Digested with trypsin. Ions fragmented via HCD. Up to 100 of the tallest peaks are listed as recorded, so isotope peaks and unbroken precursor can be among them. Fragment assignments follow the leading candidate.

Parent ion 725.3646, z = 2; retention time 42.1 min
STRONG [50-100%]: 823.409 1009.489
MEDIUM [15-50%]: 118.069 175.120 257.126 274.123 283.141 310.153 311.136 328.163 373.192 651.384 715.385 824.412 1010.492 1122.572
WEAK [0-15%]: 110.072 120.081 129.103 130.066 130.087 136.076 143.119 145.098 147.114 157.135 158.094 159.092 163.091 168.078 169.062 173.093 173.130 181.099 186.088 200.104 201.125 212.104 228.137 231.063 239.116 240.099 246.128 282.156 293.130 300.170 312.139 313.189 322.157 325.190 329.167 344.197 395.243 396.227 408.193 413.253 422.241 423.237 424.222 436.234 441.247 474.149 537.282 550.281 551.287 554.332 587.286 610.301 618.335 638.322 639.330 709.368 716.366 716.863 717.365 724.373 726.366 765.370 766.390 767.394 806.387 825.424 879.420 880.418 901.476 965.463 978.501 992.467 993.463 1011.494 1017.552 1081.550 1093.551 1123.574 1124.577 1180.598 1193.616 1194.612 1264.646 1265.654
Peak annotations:
175.120	y1
436.234	y3
537.282	y4
638.322	y5
709.368	y6
766.390	y7
823.409	y8
1009.489	y9
1122.572	y10
1193.616	y11
1264.646	y12
186.088	b2
257.126	b3
328.163	b4
441.247	b5
806.387	y8-NH3
992.467	y9-NH3
168.078	b2-H2O
169.062	b2-NH3
239.116	b3-H2O
240.099	b3-NH3
310.153	b4-H2O
311.136	b4-NH3
423.237	b5-H2O
424.222	b5-NH3
610.301	b6-NH3
158.094	a2
300.170	a4
413.253	a5
716.366	parent-H2O(2+)
145.098	internal AT-CO
173.093	internal AT
200.104	internal GAA
313.189	internal GAAI
120.081	immonium F
159.092	immonium W
312.139	b4-NH3+i
329.167	b4+i
639.330	y5+i
716.863	parent-H2O(2+)+i
717.365	parent-H2O(2+)+2i
767.394	y7+i
824.412	y8+i
993.463	y9-NH3+i
1010.492	y9+i
1011.494	y9+2i
1123.574	y10+i
1124.577	y10+2i
1194.612	y11+i
1265.654	y12+i
ID: QGAAIWGGATTFNR [near certain, 99%]
Modifications: none
Molecular formula: C64H96N20O19
Explained intensity: 64%
Bonds covered: 11 of 13
Precursor neutral mass: 1448.715 Da
Likely interfering peptide: DDENVNSQPFMR, 2+, precursor 726.32. Ions: b2 231.063, b4 474.149, y4 550.281, y6 765.370, y7 879.420